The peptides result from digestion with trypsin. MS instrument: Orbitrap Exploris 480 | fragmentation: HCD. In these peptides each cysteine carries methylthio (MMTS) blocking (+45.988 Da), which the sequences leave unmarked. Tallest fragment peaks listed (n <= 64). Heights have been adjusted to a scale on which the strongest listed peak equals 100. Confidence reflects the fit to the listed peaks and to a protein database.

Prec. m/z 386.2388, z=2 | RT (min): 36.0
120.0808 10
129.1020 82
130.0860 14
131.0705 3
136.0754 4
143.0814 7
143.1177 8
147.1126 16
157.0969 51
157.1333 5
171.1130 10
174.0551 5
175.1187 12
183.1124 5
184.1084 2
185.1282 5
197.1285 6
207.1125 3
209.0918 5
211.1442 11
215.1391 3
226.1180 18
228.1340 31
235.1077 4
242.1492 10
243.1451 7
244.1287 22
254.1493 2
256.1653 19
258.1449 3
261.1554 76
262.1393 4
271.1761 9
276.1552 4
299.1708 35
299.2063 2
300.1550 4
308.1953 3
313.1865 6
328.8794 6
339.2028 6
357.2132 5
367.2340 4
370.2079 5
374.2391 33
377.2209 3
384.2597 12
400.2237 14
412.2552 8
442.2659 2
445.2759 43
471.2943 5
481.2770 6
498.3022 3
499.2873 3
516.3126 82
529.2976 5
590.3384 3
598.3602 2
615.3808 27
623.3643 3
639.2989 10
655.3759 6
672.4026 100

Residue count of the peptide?
8 amino acid residues.

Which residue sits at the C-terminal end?
Lysine, i.e. K.

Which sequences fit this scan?
VGVAALNK (prob. 99%)

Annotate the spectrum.
y7 at 672.4026; a2 at 129.1020; y5 at 516.3126; y2 at 261.1554; b2 at 157.0969; y4 at 445.2759; ALN internal at 299.1708; y3 at 374.2391; LN internal at 228.1340; y6 at 615.3808; y2-NH3 at 244.1287; b3 at 256.1653; y1 at 147.1126; y1-NH3 at 130.0860; VA internal at 171.1130; VAA internal at 242.1492; VA-CO internal at 143.1177; AA internal at 143.0814; y2-H2O at 243.1451; y7-NH3 at 655.3759; AL internal at 185.1282; y3-NH3 at 357.2132; AALN internal at 370.2079; AL-CO internal at 157.1333; y5-NH3 at 499.2873; y6++ at 308.1953; y6-NH3 at 598.3602

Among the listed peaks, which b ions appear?
b2 and b3.

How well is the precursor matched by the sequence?
That is an error of -2.6 ppm, since the calculated m/z is 386.2398.